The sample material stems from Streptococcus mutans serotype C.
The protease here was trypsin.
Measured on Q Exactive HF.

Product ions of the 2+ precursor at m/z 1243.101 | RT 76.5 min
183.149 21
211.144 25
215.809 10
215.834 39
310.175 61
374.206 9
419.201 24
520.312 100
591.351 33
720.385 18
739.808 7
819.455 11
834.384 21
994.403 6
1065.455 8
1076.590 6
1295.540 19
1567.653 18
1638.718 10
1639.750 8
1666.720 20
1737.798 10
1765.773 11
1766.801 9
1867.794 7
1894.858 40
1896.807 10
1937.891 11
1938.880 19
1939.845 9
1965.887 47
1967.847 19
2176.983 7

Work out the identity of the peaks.
310.175 y2 +YK, 520.312 y4 +PI, 591.351 y5 +A, 720.385 y6 +E, 819.455 y7 +V, 1076.590 y10 +SAV, 419.201 b3 +RFD, 834.384 b7, 994.403 b8 +C[Carbamidomethyl], 1065.455 b9 +A, 1295.540 b11 +TE, 1567.653 b14 +NSA, 1666.720 b15 +V, 1765.773 b16 +V, 1894.858 b17 +E, 1965.887 b18 +A, 739.808 b13-18^2, 1638.718 a15, 1737.798 a16, 183.149 int PI-28, 211.144 int PI, 374.206 int PIY

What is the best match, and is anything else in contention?
RFDNGMIC[Carbamidomethyl]ATENSAVVEAPIYK (prob. 99%)